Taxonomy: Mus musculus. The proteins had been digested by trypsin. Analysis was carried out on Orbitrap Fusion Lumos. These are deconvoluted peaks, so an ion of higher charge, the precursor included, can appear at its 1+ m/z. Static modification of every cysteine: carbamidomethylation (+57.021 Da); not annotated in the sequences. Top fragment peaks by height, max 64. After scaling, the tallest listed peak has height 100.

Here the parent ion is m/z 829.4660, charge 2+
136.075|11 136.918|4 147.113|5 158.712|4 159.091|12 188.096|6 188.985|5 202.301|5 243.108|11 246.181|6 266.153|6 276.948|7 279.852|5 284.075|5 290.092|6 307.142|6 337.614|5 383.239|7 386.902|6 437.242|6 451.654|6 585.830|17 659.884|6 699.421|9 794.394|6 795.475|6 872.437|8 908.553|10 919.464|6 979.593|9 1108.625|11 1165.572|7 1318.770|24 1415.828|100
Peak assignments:
m/z 1415.828: y13
m/z 1318.770: y12
m/z 1108.625: y10
m/z 243.108: b3
m/z 908.553: y8
m/z 699.421: y13-H2O 2+
m/z 979.593: y9
m/z 383.239: y3
m/z 659.884: y12 2+
m/z 795.475: y7
m/z 437.242: internal PPLE
m/z 246.181: y2
m/z 147.113: y1
Ranking:
  AGNPPLEALLAVEHVK 99%
Precursor mass error: -1.5 ppm
Backbone bonds with an ion: 9 of 15
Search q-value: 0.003
Protein match: Bifunctional glutamate/proline--tRNA ligase (Eprs1, Q8CGC7)
Species: Mus musculus
Observed mass: 1656.917 Da
Specificity: one end was not made by the enzyme